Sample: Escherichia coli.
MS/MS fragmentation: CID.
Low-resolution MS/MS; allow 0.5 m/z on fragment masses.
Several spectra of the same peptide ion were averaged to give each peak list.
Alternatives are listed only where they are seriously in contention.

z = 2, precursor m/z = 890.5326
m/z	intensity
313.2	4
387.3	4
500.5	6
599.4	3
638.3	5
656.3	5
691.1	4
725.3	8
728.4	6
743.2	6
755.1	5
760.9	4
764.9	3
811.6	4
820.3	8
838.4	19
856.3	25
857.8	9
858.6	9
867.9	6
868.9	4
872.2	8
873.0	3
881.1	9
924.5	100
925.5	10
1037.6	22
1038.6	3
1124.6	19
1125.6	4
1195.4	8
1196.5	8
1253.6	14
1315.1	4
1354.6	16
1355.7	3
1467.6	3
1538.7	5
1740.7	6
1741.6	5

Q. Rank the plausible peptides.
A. IQALTESLPVEVLLVR
Probability correct: 99%

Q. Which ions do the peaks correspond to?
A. 313.2 [b3+] | 387.3 [y3+] | 599.4 [y5+] | 638.3 [b6-H2O+] | 656.3 [b6+] | 725.3 [b7-H2O+] | 728.4 [y6+] | 743.2 [b7+] | 760.9 [y14-H2O++] | 838.4 [b8-H2O+] | 856.3 [b8+] | 881.1 [precursor-H2O++] | 924.5 [y8+] | 925.5 [y8+ isotope] | 1037.6 [y9+] | 1038.6 [y9+ isotope] | 1124.6 [y10+] | 1125.6 [y10+ isotope] | 1253.6 [y11+] | 1354.6 [y12+] | 1355.7 [y12+ isotope] | 1467.6 [y13+] | 1538.7 [y14+]

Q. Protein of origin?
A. Nuclease SbcCD subunit D (sbcD, P0AG76), residues 324 to 339.

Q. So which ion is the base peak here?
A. The peak at m/z 924.5 is assigned to y8+, which represents the last 8 residues (PVEVLLVR), charge 1+.

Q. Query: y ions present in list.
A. y3, y5, y6, y8, y9, y10, y11, y12, y13 and y14.

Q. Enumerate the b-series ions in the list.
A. b3, b6, b7 and b8.